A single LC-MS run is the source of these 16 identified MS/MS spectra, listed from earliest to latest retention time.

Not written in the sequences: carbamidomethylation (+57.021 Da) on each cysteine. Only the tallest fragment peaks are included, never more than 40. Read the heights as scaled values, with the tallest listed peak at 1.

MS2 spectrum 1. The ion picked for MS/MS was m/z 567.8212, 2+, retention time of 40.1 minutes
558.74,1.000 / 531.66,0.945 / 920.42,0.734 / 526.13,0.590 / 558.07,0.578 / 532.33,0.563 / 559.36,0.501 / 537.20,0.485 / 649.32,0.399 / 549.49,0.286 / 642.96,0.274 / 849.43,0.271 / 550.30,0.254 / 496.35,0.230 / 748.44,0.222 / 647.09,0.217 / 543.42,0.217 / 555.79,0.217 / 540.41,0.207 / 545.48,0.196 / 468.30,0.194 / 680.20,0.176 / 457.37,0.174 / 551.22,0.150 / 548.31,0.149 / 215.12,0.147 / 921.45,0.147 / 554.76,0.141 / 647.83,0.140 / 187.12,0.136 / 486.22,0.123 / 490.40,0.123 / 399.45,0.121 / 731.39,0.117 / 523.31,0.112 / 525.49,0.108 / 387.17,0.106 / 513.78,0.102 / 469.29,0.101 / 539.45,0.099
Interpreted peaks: 187.12 (a2); 215.12 (b2); 387.17 (b4); 468.30 (b5-H2O); 486.22 (b5); 548.31 (y5); 558.74 (precursor-H2O++); 649.32 (y6); 731.39 (y7-NH3); 748.44 (y7); 849.43 (y8); 920.42 (y9); 921.45 (y9 M+1)
Possible peptides:
1. TLATVTNVTSK (0.99)
Mass error: -1.2 ppm
Cleavages seen: 5 of 10

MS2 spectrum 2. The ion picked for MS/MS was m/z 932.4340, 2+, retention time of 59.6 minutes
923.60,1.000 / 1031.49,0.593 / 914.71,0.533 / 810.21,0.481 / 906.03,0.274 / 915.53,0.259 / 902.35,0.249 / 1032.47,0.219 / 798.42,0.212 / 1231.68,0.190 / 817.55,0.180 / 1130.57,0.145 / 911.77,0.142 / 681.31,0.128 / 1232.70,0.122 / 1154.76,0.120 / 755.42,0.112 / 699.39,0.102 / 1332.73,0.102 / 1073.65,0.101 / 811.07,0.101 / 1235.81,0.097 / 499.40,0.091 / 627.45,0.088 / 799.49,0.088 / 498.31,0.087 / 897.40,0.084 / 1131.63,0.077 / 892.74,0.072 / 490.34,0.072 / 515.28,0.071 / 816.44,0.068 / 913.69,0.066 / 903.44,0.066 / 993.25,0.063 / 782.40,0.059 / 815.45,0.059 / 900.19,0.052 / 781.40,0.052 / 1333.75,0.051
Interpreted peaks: 498.31 (y4); 515.28 (b5-NH3); 627.45 (y5); 755.42 (y6); 815.45 (b8-H2O); 816.44 (b8-NH3); 902.35 (y7); 903.44 (y7 M+1); 923.60 (precursor-H2O++); 1031.49 (y8); 1032.47 (y8 M+1); 1130.57 (y9); 1131.63 (y9 M+1); 1231.68 (y10); 1232.70 (y10 M+1); 1332.73 (y11); 1333.75 (y11 M+1)
Possible peptides:
1. QTTNSTTVEFQESYTK (0.99)
Mass error: +0.0 ppm
Cleavages seen: 8 of 15

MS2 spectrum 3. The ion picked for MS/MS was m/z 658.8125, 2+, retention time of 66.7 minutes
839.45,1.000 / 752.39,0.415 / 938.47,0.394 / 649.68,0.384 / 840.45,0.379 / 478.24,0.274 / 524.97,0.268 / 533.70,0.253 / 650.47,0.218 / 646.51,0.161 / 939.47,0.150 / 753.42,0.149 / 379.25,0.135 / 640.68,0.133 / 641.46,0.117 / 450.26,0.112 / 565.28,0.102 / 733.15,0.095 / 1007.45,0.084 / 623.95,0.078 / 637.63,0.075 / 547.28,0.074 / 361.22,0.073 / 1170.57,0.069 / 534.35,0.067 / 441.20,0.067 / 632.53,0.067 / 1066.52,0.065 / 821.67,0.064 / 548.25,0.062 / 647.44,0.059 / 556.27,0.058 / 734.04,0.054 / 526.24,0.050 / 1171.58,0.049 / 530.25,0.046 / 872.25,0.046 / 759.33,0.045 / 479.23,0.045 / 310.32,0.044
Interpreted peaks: 310.32 (y2); 361.22 (b3-H2O); 379.25 (b3); 441.20 (y3); 450.26 (a4); 478.24 (b4); 479.23 (b4 M+1); 524.97 (y9-H2O++); 533.70 (y9++); 547.28 (b5-H2O); 556.27 (y4); 565.28 (b5); 649.68 (precursor-H2O++); 752.39 (y6); 753.42 (y6 M+1); 839.45 (y7); 840.45 (y7 M+1); 938.47 (y8); 939.47 (y8 M+1); 1007.45 (b9); 1066.52 (y9); 1170.57 (b10); 1171.58 (b10 M+1)
Possible peptides:
1. YSQVSPVDMYK (0.99)
Mass error: -1.1 ppm
Cleavages seen: 8 of 10

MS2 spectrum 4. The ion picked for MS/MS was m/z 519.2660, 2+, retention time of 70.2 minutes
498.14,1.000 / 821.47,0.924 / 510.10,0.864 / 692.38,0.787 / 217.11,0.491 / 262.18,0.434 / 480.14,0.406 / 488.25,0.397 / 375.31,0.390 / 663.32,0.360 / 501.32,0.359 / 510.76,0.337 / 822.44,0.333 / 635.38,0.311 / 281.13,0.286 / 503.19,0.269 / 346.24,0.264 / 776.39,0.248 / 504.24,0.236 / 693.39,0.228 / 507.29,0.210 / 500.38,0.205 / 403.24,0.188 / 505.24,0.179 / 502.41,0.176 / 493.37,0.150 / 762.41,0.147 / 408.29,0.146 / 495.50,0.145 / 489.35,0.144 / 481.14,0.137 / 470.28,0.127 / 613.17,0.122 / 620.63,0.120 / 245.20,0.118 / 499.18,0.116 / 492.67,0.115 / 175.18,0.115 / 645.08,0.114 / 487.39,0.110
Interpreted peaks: 175.18 (y1); 217.11 (b2); 245.20 (y2-NH3); 262.18 (y2); 346.24 (b3); 375.31 (y3); 403.24 (b4); 510.10 (precursor-H2O++); 635.38 (y5); 663.32 (b6); 692.38 (y6); 693.39 (y6 M+1); 776.39 (b7); 821.47 (y7); 822.44 (y7 M+1)
Possible peptides:
1. TDEGIFISR (0.99)
Mass error: -1.4 ppm
Cleavages seen: 6 of 8

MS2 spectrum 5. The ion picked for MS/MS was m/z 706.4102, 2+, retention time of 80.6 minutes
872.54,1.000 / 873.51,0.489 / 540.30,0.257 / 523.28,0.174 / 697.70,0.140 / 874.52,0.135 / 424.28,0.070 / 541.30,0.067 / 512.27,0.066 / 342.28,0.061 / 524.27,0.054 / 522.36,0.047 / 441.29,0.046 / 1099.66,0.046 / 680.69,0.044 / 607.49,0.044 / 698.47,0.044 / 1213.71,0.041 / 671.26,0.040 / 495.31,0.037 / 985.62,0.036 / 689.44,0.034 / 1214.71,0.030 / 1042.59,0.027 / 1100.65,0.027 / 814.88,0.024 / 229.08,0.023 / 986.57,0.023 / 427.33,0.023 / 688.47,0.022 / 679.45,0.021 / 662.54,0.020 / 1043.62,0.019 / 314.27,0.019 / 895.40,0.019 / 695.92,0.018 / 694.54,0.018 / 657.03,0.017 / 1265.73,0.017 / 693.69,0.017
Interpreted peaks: 342.28 (a4); 512.27 (a6); 522.36 (b6-H2O); 523.28 (b6-NH3); 524.27 (b6-NH3 M+1); 540.30 (b6); 541.30 (b6 M+1); 607.49 (y12++); 697.70 (precursor-H2O++); 872.54 (y8); 873.51 (y8 M+1); 985.62 (y9); 986.57 (y9 M+1); 1042.59 (y10); 1043.62 (y10 M+1); 1099.66 (y11); 1100.65 (y11 M+1); 1213.71 (y12); 1214.71 (y12 M+1); 1265.73 (b13)
Possible peptides:
1. VVNGGIPETTALLK (0.99)
Mass error: -1.7 ppm
Cleavages seen: 6 of 13

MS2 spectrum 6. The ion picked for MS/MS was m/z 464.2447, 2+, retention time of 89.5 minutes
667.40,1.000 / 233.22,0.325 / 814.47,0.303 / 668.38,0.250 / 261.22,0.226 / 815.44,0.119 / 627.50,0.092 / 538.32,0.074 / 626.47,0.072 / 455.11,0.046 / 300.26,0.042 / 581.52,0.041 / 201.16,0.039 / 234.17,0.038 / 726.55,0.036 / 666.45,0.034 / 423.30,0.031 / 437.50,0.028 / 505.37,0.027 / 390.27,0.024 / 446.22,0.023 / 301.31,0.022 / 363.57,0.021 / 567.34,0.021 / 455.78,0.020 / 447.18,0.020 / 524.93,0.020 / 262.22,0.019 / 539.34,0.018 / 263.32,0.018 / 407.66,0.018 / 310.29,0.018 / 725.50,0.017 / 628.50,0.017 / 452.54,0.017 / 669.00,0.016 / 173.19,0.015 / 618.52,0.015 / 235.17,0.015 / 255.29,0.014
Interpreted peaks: 233.22 (a2); 261.22 (b2); 390.27 (b3); 423.30 (y3); 505.37 (b4); 538.32 (y4); 539.34 (y4 M+1); 667.40 (y5); 668.38 (y5 M+1); 814.47 (y6); 815.44 (y6 M+1)
Possible peptides:
1. IFEDLYK (0.99)
Mass error: -0.1 ppm
Cleavages seen: 4 of 6

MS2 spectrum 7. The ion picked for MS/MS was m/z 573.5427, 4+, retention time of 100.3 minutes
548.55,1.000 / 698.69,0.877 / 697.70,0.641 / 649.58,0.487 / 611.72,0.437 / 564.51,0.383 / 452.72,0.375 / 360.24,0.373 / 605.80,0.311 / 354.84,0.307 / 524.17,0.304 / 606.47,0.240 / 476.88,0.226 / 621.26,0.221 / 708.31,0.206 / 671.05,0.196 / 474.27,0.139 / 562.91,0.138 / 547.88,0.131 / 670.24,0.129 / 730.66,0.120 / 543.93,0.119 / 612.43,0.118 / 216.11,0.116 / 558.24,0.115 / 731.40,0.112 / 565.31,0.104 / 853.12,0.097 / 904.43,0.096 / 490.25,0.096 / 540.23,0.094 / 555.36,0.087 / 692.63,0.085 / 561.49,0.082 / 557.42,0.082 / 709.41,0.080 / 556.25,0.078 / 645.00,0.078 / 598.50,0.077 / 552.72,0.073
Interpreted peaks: 354.84 (y6++); 474.27 (y4); 476.88 (y8++); 548.55 (b10++); 598.50 (y10++); 645.00 (b17+++); 649.58 (y17+++); 670.24 (b12++); 698.69 (y18+++); 708.31 (y6); 709.41 (y6 M+1); 730.66 (y12++); 731.40 (b7); 853.12 (y15++)
Possible peptides:
1. TPFLQSGTTYKDLMPHDLAR (0.99)
Mass error: +0.0 ppm
Cleavages seen: 10 of 19

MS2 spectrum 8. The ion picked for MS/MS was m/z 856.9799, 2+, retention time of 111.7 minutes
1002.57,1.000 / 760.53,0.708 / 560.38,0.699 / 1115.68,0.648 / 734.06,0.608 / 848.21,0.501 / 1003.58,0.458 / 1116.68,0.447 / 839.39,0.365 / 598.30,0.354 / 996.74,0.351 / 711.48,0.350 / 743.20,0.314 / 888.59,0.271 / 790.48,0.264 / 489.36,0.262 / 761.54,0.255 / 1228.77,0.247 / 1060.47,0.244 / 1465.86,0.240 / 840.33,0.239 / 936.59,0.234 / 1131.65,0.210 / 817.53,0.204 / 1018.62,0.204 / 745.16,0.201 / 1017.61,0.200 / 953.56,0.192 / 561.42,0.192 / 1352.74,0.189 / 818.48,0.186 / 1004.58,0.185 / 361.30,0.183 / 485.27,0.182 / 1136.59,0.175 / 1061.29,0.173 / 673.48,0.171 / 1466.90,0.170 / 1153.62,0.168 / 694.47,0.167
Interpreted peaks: 361.30 (y3); 485.27 (b4); 489.36 (y4); 560.38 (y5); 561.42 (y5 M+1); 598.30 (b5); 673.48 (y6); 694.47 (b6-NH3); 711.48 (b6); 743.20 (y13++); 760.53 (y7); 761.54 (y7 M+1); 848.21 (precursor-H2O++); 888.59 (y8); 936.59 (b8-NH3); 953.56 (b8); 1002.57 (y9); 1003.58 (y9 M+1); 1115.68 (y10); 1116.68 (y10 M+1); 1136.59 (b10-NH3); 1153.62 (b10); 1228.77 (y11); 1352.74 (b12); 1465.86 (b13)
Possible peptides:
1. LDQQLLNQSIAQITK (0.99)
Mass error: -0.9 ppm
Cleavages seen: 11 of 14

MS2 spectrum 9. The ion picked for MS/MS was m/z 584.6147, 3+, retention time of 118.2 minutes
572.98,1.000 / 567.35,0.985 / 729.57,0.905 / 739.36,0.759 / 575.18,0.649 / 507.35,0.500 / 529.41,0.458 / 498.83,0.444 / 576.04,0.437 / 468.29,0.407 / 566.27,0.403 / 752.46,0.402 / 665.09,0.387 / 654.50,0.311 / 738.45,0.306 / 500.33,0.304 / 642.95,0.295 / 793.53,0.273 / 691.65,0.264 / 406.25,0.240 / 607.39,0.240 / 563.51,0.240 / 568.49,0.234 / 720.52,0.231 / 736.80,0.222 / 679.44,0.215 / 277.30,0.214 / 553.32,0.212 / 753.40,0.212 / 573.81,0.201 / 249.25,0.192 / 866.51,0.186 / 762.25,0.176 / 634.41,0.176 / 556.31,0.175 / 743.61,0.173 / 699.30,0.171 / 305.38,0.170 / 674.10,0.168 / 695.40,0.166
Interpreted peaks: 249.25 (a2); 277.30 (b2 or b4++); 305.38 (y3); 406.25 (b3); 468.29 (y4); 507.35 (y9++); 529.41 (b9++); 553.32 (b4); 642.95 (b11++); 674.10 (y12++); 695.40 (y6); 738.45 (y13++); 739.36 (b6); 752.46 (y7); 753.40 (y7 M+1); 866.51 (y8)
Possible peptides:
1. YLEFGEFNGNLYGTK (0.99)
Mass error: +1.2 ppm
Cleavages seen: 9 of 14

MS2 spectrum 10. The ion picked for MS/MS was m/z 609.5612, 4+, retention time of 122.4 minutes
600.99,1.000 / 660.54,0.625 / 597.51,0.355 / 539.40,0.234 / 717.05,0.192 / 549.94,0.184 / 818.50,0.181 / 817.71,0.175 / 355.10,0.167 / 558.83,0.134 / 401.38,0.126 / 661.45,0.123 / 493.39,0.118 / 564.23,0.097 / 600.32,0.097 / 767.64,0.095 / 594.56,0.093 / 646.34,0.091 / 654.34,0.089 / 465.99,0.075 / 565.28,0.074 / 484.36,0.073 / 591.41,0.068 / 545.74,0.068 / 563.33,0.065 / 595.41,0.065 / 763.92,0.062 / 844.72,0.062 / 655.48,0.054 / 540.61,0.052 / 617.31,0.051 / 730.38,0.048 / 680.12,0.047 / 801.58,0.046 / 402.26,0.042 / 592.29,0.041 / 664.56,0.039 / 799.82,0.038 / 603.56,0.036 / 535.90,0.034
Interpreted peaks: 401.38 (b7++); 539.40 (y10++); 558.83 (b10++); 597.51 (b16+++); 600.32 (b5-NH3); 617.31 (b5); 646.34 (y6); 660.54 (y12++); 680.12 (b12++); 717.05 (y13++); 730.38 (b6); 767.64 (y14++); 801.58 (b7); 817.71 (b15++)
Possible peptides:
1. KNQMDIATTLLEFGARPDAESK (0.99)
Mass error: -0.2 ppm
Cleavages seen: 9 of 21

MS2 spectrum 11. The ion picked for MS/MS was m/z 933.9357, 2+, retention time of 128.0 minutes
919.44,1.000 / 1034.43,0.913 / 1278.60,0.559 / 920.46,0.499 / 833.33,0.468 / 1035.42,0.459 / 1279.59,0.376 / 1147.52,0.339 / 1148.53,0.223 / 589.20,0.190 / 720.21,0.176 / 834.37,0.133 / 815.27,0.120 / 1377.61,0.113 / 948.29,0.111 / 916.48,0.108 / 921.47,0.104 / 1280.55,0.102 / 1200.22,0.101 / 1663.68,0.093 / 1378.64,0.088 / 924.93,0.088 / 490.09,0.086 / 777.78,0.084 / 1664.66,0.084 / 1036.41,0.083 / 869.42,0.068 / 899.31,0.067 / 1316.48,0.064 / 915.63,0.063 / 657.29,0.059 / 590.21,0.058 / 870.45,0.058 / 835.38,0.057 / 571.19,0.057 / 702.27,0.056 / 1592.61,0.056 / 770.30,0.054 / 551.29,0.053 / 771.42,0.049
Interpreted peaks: 490.09 (b5); 551.29 (y5); 571.19 (b6-H2O); 589.20 (b6); 590.21 (b6 M+1); 702.27 (b7-H2O); 720.21 (b7); 815.27 (b8-H2O); 833.33 (b8); 834.37 (b8 M+1); 919.44 (y9); 920.46 (y9 M+1); 924.93 (precursor-H2O++); 948.29 (b9); 1034.43 (y10); 1035.42 (y10 M+1); 1147.52 (y11); 1148.53 (y11 M+1); 1278.60 (y12); 1279.59 (y12 M+1); 1316.48 (b13); 1377.61 (y13); 1378.64 (y13 M+1); 1592.61 (b15); 1663.68 (b16); 1664.66 (b16 M+1)
Possible peptides:
1. GDADMVMLDPGDVYLAGK (0.90)
Mass error: +1.6 ppm
Cleavages seen: 8 of 17

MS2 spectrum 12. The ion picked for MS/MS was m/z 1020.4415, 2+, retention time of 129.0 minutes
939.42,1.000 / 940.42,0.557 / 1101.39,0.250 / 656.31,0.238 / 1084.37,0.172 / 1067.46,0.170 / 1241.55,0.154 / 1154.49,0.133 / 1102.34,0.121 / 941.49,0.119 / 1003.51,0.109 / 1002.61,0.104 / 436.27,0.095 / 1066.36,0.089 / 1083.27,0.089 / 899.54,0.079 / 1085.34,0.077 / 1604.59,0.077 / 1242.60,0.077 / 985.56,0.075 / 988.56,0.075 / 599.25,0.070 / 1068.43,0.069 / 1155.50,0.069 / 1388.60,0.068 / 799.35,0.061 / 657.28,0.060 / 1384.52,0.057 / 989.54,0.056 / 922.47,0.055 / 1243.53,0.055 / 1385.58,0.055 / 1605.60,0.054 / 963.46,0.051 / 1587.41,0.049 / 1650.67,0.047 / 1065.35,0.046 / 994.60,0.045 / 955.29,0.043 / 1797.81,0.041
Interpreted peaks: 436.27 (y3); 599.25 (y4); 656.31 (y5); 657.28 (y5 M+1); 799.35 (b6); 899.54 (y14++); 922.47 (y7-NH3); 939.42 (y7); 940.42 (y7 M+1); 955.29 (b8-H2O); 963.46 (y15++); 1067.46 (y8); 1068.43 (y8 M+1); 1083.27 (b9-H2O); 1084.37 (b9-NH3); 1085.34 (b9-NH3 M+1); 1101.39 (b9); 1102.34 (b9 M+1); 1154.49 (y9); 1155.50 (y9 M+1); 1241.55 (y10); 1242.60 (y10 M+1); 1384.52 (b11); 1385.58 (b11 M+1); 1388.60 (y11); 1604.59 (b13); 1605.60 (b13 M+1); 1650.67 (y13); 1797.81 (y14)
Possible peptides:
1. NQFDM[+15.9949]FSSQPWGYFNR (0.99)
Mass error: +2.6 ppm
Cleavages seen: 11 of 15

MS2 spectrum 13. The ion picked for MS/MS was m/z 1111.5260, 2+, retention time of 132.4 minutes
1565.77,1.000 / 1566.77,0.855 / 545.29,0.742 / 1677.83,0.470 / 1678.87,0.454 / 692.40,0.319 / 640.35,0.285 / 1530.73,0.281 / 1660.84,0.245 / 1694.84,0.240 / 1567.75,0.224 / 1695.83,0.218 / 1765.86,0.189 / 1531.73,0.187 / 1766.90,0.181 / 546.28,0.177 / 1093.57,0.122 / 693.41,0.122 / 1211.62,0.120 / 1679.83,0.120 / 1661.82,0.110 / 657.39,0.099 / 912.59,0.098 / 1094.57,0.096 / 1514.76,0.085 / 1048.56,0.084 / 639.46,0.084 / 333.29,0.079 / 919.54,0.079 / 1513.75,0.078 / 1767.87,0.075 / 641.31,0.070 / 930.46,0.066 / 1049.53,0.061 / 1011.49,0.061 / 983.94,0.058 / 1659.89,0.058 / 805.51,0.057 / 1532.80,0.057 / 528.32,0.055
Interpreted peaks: 333.29 (y2); 545.29 (y4); 546.28 (y4 M+1); 639.46 (b7-H2O); 640.35 (b7-NH3); 641.31 (b7-NH3 M+1); 657.39 (b7); 692.40 (y5); 693.41 (y5 M+1); 805.51 (y6); 919.54 (y7); 983.94 (y16++); 1011.49 (b10); 1048.56 (y8); 1049.53 (y8 M+1); 1211.62 (y9); 1513.75 (b14-NH3); 1514.76 (b14-NH3 M+1); 1530.73 (b14); 1531.73 (b14 M+1); 1565.77 (y12); 1566.77 (y12 M+1); 1659.89 (b15-H2O); 1660.84 (b15-NH3); 1661.82 (b15-NH3 M+1); 1677.83 (b15); 1678.87 (b15 M+1); 1694.84 (y13); 1695.83 (y13 M+1); 1765.86 (y14); 1766.90 (y14 M+1)
Possible peptides:
1. AANSLAEPQEYENLFPDWK (0.99)
Mass error: +2.1 ppm
Cleavages seen: 11 of 18

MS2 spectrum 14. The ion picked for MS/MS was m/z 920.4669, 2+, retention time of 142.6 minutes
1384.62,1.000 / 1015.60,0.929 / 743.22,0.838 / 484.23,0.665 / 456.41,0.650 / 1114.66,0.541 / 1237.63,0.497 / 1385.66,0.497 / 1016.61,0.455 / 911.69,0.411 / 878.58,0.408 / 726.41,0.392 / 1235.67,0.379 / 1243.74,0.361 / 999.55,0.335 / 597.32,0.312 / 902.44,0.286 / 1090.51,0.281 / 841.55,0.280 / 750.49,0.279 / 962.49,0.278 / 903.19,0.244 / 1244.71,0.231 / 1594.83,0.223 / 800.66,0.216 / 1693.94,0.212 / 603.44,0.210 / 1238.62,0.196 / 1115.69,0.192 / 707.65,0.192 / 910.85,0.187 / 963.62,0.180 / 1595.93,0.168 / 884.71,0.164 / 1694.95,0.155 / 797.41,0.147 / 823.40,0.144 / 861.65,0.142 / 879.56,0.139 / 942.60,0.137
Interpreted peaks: 456.41 (y4); 484.23 (b5); 597.32 (b6); 603.44 (y5); 707.65 (y12++); 726.41 (b7); 743.22 (y13++); 750.49 (y6); 797.41 (a8); 800.66 (y14++); 861.65 (y7-NH3); 878.58 (y7); 879.56 (y7 M+1); 911.69 (precursor-H2O++); 962.49 (b9); 963.62 (b9 M+1); 1015.60 (y8); 1016.61 (y8 M+1); 1090.51 (b10); 1114.66 (y9); 1115.69 (y9 M+1); 1237.63 (b11); 1238.62 (b11 M+1); 1243.74 (y10); 1244.71 (y10 M+1); 1384.62 (b12); 1385.66 (b12 M+1); 1594.83 (b14); 1595.93 (b14 M+1); 1693.94 (b15); 1694.95 (b15 M+1)
Possible peptides:
1. [-17.0265]-QEDAGLEVHQFFPLVK (0.99)
Mass error: -0.6 ppm
Cleavages seen: 13 of 15

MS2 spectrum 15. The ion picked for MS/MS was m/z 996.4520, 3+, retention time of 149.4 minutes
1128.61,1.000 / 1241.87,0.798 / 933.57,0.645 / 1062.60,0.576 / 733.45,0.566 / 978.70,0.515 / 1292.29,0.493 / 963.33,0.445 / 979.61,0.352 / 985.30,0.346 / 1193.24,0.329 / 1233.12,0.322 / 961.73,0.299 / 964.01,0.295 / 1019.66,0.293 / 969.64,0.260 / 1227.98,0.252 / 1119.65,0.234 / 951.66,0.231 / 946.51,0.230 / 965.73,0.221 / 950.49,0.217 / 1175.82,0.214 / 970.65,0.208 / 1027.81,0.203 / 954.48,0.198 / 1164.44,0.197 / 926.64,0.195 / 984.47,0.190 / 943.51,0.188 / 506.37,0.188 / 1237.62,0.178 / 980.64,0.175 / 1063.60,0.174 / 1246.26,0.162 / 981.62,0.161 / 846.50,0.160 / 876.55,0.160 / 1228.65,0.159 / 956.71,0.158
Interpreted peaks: 506.37 (y4); 733.45 (y6); 846.50 (y7); 926.64 (y16++); 933.57 (y8); 950.49 (b8); 954.48 (b16-H2O++); 963.33 (b16++); 1019.66 (y17++); 1062.60 (y9); 1063.60 (y9 M+1); 1175.82 (y10); 1237.62 (b10); 1241.87 (b21++); 1292.29 (b22++)
Possible peptides:
1. VSELYDNEWTNAM[+15.9949]ENLESLNITEEK (0.90)
Mass error: -1.6 ppm
Cleavages seen: 10 of 24

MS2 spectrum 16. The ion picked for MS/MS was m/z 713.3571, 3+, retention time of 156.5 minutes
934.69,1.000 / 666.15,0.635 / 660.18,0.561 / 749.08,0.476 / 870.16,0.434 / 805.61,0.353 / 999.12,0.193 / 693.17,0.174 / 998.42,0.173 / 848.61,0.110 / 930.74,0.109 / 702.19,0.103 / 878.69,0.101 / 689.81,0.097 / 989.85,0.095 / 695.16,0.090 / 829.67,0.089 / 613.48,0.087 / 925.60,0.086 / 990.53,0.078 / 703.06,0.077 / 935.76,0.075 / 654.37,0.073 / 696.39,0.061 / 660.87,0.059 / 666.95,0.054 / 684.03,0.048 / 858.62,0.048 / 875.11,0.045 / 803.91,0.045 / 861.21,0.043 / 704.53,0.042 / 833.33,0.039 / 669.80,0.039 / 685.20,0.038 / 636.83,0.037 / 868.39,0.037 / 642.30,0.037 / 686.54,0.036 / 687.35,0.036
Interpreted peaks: 613.48 (y10++); 642.30 (b6); 666.15 (y5 or y17+++); 669.80 (y11++); 689.81 (y18+++); 749.08 (y13++); 805.61 (y14++); 870.16 (y15++); 925.60 (y16-H2O++); 934.69 (y16++); 998.42 (y17++)
Possible peptides:
1. AAQEELASIVDMTLEDFKK (0.90)
Mass error: -5.5 ppm
Cleavages seen: 8 of 18

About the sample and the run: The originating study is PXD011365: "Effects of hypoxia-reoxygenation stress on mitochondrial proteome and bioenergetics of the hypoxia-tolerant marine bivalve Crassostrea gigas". The sample material stems from Magallana gigas. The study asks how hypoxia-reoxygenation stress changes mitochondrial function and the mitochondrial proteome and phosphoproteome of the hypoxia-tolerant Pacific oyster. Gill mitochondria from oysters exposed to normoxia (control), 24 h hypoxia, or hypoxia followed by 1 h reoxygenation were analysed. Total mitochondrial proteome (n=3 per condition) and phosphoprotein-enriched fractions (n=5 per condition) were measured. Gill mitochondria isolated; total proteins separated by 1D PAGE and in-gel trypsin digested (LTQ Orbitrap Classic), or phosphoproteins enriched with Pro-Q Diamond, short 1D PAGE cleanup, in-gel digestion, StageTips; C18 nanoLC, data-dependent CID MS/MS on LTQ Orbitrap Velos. The protease here was trypsin. Acquired with CID fragmentation. Low-resolution MS/MS; allow 0.5 m/z on fragment masses.